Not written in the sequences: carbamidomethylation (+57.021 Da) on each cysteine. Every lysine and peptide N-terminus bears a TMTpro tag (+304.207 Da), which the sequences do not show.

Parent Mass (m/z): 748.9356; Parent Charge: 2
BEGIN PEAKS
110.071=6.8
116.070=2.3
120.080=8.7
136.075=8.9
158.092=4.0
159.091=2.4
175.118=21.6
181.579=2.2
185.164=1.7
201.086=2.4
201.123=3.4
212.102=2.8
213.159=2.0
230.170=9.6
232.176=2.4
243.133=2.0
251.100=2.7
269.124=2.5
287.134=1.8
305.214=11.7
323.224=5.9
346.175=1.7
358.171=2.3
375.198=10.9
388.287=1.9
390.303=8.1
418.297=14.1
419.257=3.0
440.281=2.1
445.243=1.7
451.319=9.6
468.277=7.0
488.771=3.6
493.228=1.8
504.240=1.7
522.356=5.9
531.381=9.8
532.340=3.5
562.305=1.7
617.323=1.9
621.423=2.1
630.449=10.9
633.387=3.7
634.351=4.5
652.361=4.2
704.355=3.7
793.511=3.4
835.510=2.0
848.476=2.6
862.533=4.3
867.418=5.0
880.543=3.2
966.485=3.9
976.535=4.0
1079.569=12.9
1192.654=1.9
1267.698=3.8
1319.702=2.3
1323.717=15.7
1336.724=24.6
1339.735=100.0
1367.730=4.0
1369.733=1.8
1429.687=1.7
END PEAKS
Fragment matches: [(175.118, "y1 +R"), (375.198, "y3 +AE"), (504.240, "y4 +E"), (617.323, "y5 +L"), (704.355, "y6 +S"), (867.418, "y7 +Y"), (966.485, "y8 +V"), (1079.569, "y9 +L"), (418.297, "b1 +I"), (531.381, "b2 +L"), (630.449, "b3 +V"), (793.511, "b4 +Y"), (880.543, "b5 +S"), (158.092, "y1-NH3"), (287.134, "y2-NH3"), (358.171, "y3-NH3"), (862.533, "b5-H2O"), (390.303, "a1"), (493.228, "internal-YSLE"), (136.075, "imm. Y"), (305.214, "intact tag")]
Possible peptides: {"ILVYSLEAER": 0.99}
Monoisotopic mass: 1495.8571 Da | Explained intensity: 34% | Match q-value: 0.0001 | Organism: Mus musculus

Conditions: Species of origin: Mus musculus. The sample: material: chondrocytes; extract: total protein (unenriched); fraction: 11. The digest was prepared with trypsin. The instrument in this experiment was Orbitrap Fusion Lumos.